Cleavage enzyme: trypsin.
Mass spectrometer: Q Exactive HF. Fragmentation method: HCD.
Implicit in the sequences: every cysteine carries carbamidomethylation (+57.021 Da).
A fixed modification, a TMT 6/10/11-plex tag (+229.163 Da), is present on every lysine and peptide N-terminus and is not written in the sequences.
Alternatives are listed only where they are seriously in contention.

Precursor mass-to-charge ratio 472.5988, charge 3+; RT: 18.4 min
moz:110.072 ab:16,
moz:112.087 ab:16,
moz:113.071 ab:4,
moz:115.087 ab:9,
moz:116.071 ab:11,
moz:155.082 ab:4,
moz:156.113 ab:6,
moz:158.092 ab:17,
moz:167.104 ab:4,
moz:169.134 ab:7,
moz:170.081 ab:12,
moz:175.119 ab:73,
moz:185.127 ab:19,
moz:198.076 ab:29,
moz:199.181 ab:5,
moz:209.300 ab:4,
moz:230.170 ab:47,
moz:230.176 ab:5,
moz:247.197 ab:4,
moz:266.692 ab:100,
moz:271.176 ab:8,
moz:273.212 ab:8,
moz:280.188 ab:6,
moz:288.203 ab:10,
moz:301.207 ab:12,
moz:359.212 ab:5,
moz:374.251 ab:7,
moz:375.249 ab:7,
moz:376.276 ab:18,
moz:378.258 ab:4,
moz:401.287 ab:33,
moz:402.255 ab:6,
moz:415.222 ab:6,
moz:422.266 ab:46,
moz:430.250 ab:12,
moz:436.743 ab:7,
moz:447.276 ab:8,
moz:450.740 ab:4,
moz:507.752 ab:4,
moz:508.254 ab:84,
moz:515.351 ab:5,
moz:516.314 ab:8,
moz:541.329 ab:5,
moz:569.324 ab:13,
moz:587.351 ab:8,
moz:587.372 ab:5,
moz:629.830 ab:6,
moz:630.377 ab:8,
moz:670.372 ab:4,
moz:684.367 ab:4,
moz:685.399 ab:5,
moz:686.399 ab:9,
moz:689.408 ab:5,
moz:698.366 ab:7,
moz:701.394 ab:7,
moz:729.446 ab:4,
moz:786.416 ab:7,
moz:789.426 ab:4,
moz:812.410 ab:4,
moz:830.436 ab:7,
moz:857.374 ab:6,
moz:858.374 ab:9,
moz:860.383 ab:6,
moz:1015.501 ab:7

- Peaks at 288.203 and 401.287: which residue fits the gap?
  The difference is 113.084, which corresponds to leucine or isoleucine (L/I), residue mass 113.084.

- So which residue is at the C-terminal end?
  Arginine, i.e. R.

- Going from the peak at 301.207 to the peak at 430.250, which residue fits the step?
  Difference 129.043, in line with glutamate (E) (residue mass 129.043).

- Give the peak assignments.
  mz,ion
175.12,y1 +R
288.20,y2 +I
401.29,y3 +I
516.31,y4 +D
587.35,y5 +A
701.39,y6 +N
830.44,y7 +E
301.21,b1 +A
430.25,b2 +E
415.22,b5++ +REN
450.74,b6++ +A
1015.50,b7 +D
508.25,b7++
158.09,y1-NH3
271.18,y2-NH3
684.37,y6-NH3
569.32,b3-NH3
698.37,b4-NH3
812.41,b5-NH3
273.21,a1
402.26,a2
112.09,immonium R-NH3
230.17,intact tag

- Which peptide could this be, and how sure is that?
  AERENADIIR
Chance of being right: 99%